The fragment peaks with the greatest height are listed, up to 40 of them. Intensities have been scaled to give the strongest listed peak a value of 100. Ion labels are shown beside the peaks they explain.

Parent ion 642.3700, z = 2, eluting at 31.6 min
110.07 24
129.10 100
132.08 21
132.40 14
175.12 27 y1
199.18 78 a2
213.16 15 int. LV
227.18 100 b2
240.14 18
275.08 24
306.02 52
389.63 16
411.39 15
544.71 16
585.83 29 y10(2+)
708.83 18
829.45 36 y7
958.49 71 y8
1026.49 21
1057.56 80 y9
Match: ILVESVKNPER (prob. 99%)
Chemical formula: C56H98N16O18 | Mass error: +0.7 ppm | Matched intensity: 56% | Species: Homo sapiens | Observed mass: 1282.725 Da | Residues whose order the peaks leave open: S5-E10

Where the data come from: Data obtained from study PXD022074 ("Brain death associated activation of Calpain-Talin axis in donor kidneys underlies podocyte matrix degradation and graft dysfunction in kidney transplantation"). The sample was sourced from Homo sapiens. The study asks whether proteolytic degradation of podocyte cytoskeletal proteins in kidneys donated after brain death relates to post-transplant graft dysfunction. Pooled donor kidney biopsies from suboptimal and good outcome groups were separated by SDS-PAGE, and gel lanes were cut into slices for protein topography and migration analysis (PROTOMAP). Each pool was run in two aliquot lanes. Biopsies homogenised in RIPA with inhibitors; pools of five per outcome separated by SDS-PAGE, lanes cut into horizontal slices, in-gel reduction, alkylation and trypsin digestion; nano-UHPLC-MS/MS on Q Exactive HF, label-free. The sample: run type: fraction series; material: kidney cortex biopsy, pooled; fraction: gel slice 06. Protein cleavage by trypsin. Instrument used: Q Exactive HF.